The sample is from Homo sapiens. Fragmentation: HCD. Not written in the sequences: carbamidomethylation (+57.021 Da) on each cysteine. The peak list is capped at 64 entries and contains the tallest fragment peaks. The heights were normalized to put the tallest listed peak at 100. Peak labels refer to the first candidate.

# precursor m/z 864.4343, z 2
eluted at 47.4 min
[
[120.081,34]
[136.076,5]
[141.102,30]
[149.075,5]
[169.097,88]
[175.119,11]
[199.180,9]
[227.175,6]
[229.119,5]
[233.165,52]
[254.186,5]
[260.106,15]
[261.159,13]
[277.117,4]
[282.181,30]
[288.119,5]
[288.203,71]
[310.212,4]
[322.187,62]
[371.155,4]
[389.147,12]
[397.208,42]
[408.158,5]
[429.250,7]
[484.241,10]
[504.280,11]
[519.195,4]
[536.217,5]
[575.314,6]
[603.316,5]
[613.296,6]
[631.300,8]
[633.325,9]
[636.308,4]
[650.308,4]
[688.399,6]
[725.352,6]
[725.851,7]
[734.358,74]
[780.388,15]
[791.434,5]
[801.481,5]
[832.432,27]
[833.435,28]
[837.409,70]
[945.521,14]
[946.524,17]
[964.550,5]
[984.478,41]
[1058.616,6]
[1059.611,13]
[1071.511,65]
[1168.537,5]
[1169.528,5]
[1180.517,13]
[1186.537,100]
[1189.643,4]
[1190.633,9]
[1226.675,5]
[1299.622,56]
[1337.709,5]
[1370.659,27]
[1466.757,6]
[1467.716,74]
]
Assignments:
| m/z | ion |
|---|---|
| 1186.537 | y10 |
| 169.097 | int(PA) |
| 1467.716 | y13 |
| 734.358 | y13^2 |
| 288.203 | y2 |
| 837.409 | y7 |
| 1071.511 | y9 |
| 1299.622 | y11 |
| 233.165 | a2 |
| 397.208 | int(PAID) |
| 984.478 | y8 |
| 120.081 | imm F |
| 141.102 | int(PA-28) |
| 282.181 | int(IPA) |
| 1370.659 | y12 |
| 780.388 | y6 |
| 261.159 | b2 |
| 175.119 | y1 |
| 504.280 | y4 |
| 484.241 | int(PAIDS) |
| 633.325 | y5 |
| 429.250 | b4 |
| 725.851 | y13-17^2 |
| 725.352 | y13-18^2 |
| 1168.537 | y10-18 |
| 229.119 | int(ID) |
| 277.117 | int(FE) |
| 650.308 | y11^2 |
Potential peptides:
#1 FIPAIDSFGFETDLR, 0.99
Modifications: none; Molecular formula: C81H118N18O24; Theoretical neutral mass: 1726.8566 Da; Error: -1.5 ppm; Source protein: 116 kDa U5 small nuclear ribonucleoprotein component (EFTUD2, Q15029); Species: Homo sapiens; Observed mass: 1726.854 Da